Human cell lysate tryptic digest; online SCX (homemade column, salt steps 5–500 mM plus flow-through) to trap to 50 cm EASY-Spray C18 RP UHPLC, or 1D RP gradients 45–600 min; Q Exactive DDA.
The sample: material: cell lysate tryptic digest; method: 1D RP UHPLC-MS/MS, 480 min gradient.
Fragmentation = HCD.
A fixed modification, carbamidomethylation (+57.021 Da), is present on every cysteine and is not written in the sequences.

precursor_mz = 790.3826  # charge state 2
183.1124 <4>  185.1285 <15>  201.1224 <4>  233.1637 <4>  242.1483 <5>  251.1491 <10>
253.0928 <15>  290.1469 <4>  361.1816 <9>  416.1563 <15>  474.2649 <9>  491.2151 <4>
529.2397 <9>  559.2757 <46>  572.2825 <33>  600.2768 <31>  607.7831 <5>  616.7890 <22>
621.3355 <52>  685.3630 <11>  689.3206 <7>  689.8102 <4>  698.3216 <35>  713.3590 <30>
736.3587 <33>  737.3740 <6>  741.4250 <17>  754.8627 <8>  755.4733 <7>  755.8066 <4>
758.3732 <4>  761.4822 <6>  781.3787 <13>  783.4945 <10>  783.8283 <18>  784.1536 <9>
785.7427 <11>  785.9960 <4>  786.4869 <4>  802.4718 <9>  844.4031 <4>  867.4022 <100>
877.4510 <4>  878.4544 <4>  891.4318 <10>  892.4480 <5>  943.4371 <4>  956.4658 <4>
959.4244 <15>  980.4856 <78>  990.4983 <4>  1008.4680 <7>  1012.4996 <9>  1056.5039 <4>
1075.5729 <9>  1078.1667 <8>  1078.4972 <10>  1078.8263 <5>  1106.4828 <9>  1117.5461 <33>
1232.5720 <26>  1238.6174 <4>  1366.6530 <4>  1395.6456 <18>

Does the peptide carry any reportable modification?
Nope.

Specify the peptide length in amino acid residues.
The peptide is 13 residues long.

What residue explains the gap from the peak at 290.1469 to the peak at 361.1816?
Here the gap is 71.0347, a match for alanine (A) with its residue mass of 71.0371.

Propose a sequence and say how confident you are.
ALYDHLMDFLADR [0.99]

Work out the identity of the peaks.
m/z 185.1285: b2
m/z 251.1491: HL internal
m/z 253.0928: DH internal
m/z 290.1469: y2
m/z 361.1816: y3
m/z 416.1563: YDH internal
m/z 474.2649: y4
m/z 529.2397: LYDH internal
m/z 559.2757: y9^2+
m/z 572.2825: a5
m/z 600.2768: b5
m/z 607.7831: y10-H2O^2+
m/z 616.7890: y10^2+
m/z 621.3355: y5
m/z 685.3630: a6
m/z 689.3206: y11-H2O^2+
m/z 689.8102: y11-NH3^2+
m/z 698.3216: y11^2+
m/z 713.3590: b6
m/z 736.3587: y6
m/z 754.8627: y12^2+
m/z 781.3787: precursor-H2O^2+
m/z 844.4031: b7
m/z 867.4022: y7
m/z 959.4244: b8
m/z 980.4856: y8
m/z 1117.5461: y9
m/z 1232.5720: y10
m/z 1395.6456: y11

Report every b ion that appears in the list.
b2, b5, b6, b7 and b8.

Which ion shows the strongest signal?
At m/z 867.4022 the ion is y7, which denotes the last 7 residues (MDFLADR), charge 1+.